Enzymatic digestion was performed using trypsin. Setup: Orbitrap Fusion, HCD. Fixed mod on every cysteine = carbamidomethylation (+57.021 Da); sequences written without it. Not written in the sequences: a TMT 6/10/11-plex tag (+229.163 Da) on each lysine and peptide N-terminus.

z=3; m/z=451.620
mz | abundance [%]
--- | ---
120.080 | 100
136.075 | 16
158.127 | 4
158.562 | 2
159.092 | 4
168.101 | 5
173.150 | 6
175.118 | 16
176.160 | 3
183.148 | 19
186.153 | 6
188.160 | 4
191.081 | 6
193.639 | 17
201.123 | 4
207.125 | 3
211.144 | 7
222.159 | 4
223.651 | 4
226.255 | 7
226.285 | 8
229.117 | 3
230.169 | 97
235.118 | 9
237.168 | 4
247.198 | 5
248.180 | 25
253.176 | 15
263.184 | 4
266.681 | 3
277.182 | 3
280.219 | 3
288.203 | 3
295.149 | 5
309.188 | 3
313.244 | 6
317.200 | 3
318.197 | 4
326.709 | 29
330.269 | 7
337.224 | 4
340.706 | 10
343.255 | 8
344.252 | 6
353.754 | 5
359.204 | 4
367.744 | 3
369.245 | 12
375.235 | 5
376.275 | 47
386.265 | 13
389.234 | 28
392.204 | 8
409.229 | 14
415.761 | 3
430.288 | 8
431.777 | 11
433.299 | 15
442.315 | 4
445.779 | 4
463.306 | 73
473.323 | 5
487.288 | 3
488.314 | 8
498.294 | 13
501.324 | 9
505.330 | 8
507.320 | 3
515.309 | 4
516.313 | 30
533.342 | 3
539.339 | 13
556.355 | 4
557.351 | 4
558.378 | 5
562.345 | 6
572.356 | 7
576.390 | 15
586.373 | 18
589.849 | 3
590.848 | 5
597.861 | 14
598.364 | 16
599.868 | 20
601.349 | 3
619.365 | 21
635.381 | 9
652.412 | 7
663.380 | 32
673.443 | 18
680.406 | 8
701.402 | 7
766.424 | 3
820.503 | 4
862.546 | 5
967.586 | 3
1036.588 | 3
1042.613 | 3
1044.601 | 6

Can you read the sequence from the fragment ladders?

With a charge of 3+, the precursor at m/z 451.620 amounts to 1351.838 Da as a neutral molecule.

y series read C-terminus first; origin at water plus a proton (19.018):
y1 376.275: +357.257 = K(+229.16)
y2 463.306: +87.031 = S
y3 576.390: +113.084 = L/I
y4 673.443: +97.053 = P
y5 820.503: +147.060 = F
y6 967.586: +147.083 = F
What is left from the last y ion to MH+: 385.26 = R with the terminal +229.16

b series (read from the N-terminus; start 1.007, a proton):
b1 386.265: +385.258 = R with the terminal +229.16
b2 533.342: +147.077 = F
b3 680.406: +147.064 = F

Peptide: RFFPISK | calculated mass: 1351.838 Da. These steps cannot tell L from I.

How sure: confident
Peak identities: 120.08 -> immonium F, 193.64 -> b1^2+, 230.17 -> intact tag, 337.22 -> y4^2+, 340.71 -> b3^2+, 376.28 -> y1, 386.27 -> b1, 389.23 -> b4^2+, 445.78 -> b5^2+, 463.31 -> y2, 516.31 -> b2-17, 533.34 -> b2, 558.38 -> y3-18, 576.39 -> y3, 652.41 -> a3, 663.38 -> b3-17, 673.44 -> y4, 680.41 -> b3, 820.50 -> y5, 967.59 -> y6